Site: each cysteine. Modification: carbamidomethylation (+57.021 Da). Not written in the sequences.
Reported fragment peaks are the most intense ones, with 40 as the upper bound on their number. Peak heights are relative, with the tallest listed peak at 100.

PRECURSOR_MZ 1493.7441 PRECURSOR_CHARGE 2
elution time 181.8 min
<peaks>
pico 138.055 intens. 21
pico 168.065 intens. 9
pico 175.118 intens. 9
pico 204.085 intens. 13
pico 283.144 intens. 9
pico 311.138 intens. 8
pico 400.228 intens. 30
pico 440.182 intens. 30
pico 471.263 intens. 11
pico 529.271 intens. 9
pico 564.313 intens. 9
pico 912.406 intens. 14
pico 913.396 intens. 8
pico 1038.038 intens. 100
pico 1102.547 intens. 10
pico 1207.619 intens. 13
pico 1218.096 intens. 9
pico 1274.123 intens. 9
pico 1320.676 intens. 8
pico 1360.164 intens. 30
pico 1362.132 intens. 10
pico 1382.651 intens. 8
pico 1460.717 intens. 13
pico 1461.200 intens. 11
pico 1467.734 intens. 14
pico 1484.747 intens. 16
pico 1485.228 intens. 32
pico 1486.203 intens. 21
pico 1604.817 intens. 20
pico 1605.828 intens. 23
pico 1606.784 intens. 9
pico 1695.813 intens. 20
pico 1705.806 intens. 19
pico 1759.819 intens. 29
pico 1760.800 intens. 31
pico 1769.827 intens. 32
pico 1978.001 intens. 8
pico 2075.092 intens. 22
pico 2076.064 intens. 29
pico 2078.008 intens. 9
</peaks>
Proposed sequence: YFEITEEPPYIHFLNTFTSKEPQR (prob. 0.99)
Elemental formula: C140H200N32O41
Bonds covered: 12 of 23
Protein match: Coronin-1B (CORO1B, Q9BR76)
Residues: 294-317
Order not shown by the fragments: Y1-F2, I4-E6, P9-I11, N15-K20, P22-Q23
Assigned peaks:
<peaks>
pico 138.055 intens. 21 <unknown>
pico 168.065 intens. 9 <unknown>
pico 175.118 intens. 9 <y1>
pico 204.085 intens. 13 <unknown>
pico 283.144 intens. 9 <a2>
pico 311.138 intens. 8 <b2>
pico 400.228 intens. 30 <y3>
pico 440.182 intens. 30 <b3>
pico 471.263 intens. 11 <unknown>
pico 529.271 intens. 9 <y4>
pico 564.313 intens. 9 <unknown>
pico 912.406 intens. 14 <b7>
pico 913.396 intens. 8 <unknown>
pico 1038.038 intens. 100 <y17²⁺>
pico 1102.547 intens. 10 <y18²⁺>
pico 1207.619 intens. 13 <y10>
pico 1218.096 intens. 9 <unknown>
pico 1274.123 intens. 9 <y21²⁺>
pico 1320.676 intens. 8 <y11>
pico 1360.164 intens. 30 <unknown>
pico 1362.132 intens. 10 <unknown>
pico 1382.651 intens. 8 <b11>
pico 1460.717 intens. 13 <unknown>
pico 1461.200 intens. 11 <unknown>
pico 1467.734 intens. 14 <y12>
pico 1484.747 intens. 16 <precursor-H2O²⁺>
pico 1485.228 intens. 32 <precursor-NH3²⁺>
pico 1486.203 intens. 21 <unknown>
pico 1604.817 intens. 20 <y13>
pico 1605.828 intens. 23 <y13 iso1>
pico 1606.784 intens. 9 <unknown>
pico 1695.813 intens. 20 <unknown>
pico 1705.806 intens. 19 <unknown>
pico 1759.819 intens. 29 <unknown>
pico 1760.800 intens. 31 <unknown>
pico 1769.827 intens. 32 <unknown>
pico 1978.001 intens. 8 <y16>
pico 2075.092 intens. 22 <y17>
pico 2076.064 intens. 29 <unknown>
pico 2078.008 intens. 9 <unknown>
</peaks>

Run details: The sample under study is from Homo sapiens. Recorded for this sample: material: prostate tissue (FFPE radical prostatectomy); extract: whole cell protein extract, SAX fractionated; method: Super-SILAC spike-in reference, Q Exactive. Enzyme: trypsin. Tandem mass spectra were obtained by HCD.